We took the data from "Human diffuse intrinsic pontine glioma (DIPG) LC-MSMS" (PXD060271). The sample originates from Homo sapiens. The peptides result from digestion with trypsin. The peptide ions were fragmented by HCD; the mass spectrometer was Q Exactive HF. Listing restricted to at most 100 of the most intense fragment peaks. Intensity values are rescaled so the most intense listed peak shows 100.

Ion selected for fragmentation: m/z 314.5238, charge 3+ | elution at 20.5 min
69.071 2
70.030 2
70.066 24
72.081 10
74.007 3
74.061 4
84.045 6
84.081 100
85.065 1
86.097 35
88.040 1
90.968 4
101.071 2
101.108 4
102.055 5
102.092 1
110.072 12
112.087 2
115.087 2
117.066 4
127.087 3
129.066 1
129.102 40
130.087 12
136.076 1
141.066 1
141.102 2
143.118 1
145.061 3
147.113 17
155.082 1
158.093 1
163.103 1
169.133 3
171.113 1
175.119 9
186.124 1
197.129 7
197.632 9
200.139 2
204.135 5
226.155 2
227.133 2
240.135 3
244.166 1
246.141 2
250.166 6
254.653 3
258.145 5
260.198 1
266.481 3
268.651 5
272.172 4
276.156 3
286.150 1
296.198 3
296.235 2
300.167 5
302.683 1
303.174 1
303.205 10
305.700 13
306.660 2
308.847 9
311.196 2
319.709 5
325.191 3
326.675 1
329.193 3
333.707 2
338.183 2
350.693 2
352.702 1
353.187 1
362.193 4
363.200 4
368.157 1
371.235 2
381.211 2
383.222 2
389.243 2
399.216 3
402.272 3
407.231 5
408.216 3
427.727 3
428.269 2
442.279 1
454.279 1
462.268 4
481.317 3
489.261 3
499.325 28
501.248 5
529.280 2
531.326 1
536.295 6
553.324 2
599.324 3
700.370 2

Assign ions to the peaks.
m/z 70.066: immonium P
m/z 74.061: y1++
m/z 84.045: immonium E-H2O
m/z 84.081: immonium K-NH3
m/z 86.097: immonium L/I
m/z 101.108: a1
m/z 102.055: immonium E
m/z 112.087: immonium R-NH3
m/z 129.102: y1-H2O
m/z 130.087: y1-NH3
m/z 147.113: y1
m/z 163.103: b3-NH3++
m/z 258.145: y2-H2O
m/z 268.651: b5-NH3++
m/z 276.156: y2
m/z 308.847: precursor-NH3+++
m/z 325.191: b6-NH3++
m/z 333.707: b6++
m/z 371.235: y3-H2O
m/z 389.243: y3
m/z 407.231: y7++
m/z 536.295: b5-NH3
m/z 553.324: b5

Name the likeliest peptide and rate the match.
#1 KRGPNIEK [good]

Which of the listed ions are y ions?
y1, y2, y3 and y7.